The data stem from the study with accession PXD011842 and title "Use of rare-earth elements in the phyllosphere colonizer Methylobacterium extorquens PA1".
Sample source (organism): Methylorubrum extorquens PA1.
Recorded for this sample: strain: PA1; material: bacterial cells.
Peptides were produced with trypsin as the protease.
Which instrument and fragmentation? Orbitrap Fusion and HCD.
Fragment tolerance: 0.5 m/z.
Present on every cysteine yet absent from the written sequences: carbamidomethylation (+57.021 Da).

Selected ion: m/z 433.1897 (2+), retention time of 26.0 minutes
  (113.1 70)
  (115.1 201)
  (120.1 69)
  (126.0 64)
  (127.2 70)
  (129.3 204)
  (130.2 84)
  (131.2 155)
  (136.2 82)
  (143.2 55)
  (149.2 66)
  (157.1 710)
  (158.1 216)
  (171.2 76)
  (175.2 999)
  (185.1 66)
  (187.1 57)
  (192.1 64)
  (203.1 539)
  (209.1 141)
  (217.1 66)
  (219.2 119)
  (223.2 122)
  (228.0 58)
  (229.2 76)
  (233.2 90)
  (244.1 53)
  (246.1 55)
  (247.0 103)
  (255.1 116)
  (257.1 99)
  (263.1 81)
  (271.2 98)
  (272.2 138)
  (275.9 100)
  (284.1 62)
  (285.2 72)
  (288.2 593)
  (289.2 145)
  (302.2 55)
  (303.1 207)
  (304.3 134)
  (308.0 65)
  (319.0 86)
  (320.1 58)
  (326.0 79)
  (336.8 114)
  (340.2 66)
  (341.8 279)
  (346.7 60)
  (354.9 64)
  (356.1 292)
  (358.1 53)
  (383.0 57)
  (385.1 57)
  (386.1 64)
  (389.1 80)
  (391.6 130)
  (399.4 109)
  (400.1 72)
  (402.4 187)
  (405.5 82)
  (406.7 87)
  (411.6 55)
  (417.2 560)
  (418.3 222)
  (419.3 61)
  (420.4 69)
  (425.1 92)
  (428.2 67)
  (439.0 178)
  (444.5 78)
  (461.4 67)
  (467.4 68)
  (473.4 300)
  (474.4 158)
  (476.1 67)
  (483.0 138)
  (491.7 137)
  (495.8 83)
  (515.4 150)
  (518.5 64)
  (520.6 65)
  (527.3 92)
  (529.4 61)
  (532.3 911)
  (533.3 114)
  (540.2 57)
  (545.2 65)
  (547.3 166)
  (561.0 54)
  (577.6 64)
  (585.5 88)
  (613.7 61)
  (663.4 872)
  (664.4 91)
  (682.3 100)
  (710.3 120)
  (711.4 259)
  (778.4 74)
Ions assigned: 157.1 y1-H2O | 175.2 y1 | 185.1 b2-H2O | 203.1 b2 | 271.2 y2-NH3 | 288.2 y2 | 417.2 y3 | 418.3 y3 13C | 532.3 y4 | 533.3 y4 13C | 663.4 y5 | 664.4 y5 13C | 778.4 y6
Best match: SDMDELR, 99%
Modified residues: none
Elemental formula: C33H56N10O15S
Calculated monoisotopic mass: 864.3647 Da
Mass error: +0.1 ppm
Explained intensity: 40%
Bond coverage: 6 of 6